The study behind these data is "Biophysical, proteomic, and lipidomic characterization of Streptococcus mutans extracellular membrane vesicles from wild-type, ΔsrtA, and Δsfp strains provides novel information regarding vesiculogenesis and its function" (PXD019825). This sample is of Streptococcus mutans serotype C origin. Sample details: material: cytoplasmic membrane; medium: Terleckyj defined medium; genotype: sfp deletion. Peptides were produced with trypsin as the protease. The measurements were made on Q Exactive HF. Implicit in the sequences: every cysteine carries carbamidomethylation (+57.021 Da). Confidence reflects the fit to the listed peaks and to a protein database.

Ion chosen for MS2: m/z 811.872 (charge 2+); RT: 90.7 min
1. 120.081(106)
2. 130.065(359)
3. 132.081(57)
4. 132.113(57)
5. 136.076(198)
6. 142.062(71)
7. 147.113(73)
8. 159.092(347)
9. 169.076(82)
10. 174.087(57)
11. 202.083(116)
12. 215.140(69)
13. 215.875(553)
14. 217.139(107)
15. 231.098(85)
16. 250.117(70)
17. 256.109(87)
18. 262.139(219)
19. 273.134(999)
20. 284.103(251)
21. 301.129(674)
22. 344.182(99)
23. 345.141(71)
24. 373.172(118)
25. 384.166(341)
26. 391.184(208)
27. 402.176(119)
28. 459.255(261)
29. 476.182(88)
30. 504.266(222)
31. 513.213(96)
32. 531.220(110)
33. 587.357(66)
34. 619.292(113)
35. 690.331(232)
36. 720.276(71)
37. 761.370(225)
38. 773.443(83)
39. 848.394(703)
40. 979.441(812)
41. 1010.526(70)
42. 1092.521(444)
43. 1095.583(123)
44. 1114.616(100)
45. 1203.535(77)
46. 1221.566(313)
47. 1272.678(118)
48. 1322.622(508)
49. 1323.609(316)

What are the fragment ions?
273.134	a(2)
979.441	y(9)
848.394	y(8)
301.129	b(2)
1322.622	y(12)
1092.521	y(10)
159.092	Imm-W
384.166	b(3)-H2O
1221.566	y(11)
284.103	b(2)-NH3
690.331	y(6)
761.370	y(7)
504.266	y(4)
262.139	y(2)
391.184	y(3)
402.176	b(3)
373.172	y(3)-H2O
619.292	y(5)
531.220	b(4)
344.182	int. TEI
513.213	b(4)-H2O
231.098	int. TE
147.113	y(1)
345.141	int. SAAD

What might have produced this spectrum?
{"NWTEIMSAADIEDK": "secure"}

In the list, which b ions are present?
b2, b3 and b4.